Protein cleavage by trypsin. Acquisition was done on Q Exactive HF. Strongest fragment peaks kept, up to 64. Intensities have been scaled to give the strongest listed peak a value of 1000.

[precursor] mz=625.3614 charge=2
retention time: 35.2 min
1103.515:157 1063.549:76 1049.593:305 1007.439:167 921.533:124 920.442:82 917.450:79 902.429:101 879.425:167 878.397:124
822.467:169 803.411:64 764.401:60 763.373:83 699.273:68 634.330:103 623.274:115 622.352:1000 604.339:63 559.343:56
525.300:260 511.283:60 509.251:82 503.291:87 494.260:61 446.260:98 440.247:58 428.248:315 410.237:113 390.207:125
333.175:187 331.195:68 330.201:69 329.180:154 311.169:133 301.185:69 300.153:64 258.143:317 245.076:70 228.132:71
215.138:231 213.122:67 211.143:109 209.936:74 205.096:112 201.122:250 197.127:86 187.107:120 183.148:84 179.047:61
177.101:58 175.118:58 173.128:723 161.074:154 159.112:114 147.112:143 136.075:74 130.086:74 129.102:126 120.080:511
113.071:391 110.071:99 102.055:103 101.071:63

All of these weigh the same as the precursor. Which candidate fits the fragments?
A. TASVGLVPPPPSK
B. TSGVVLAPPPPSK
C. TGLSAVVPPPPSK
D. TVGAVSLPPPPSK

Selected: D, TVGAVSLPPPPSK. The b and y ions that match come to 7 for A, 6 for B, 7 for C and 11 for D.

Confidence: 0.99
Peaks accounted for:
- 129.102: y1-H2O
- 130.086: y1-NH3
- 147.112: y1
- 159.112: internal-VS-CO
- 173.128: a2
- 183.148: internal-LP-CO
- 187.107: internal-VS
- 201.122: b2
- 211.143: internal-LP
- 228.132: internal-VGA
- 258.143: b3
- 301.185: a4
- 311.169: b4-H2O
- 329.180: b4
- 331.195: y3
- 410.237: b5-H2O
- 428.248: b5
- 525.300: y5
- 604.339: y6-H2O
- 622.352: y6
- 822.467: b9
- 921.533: y9
- 1049.593: y11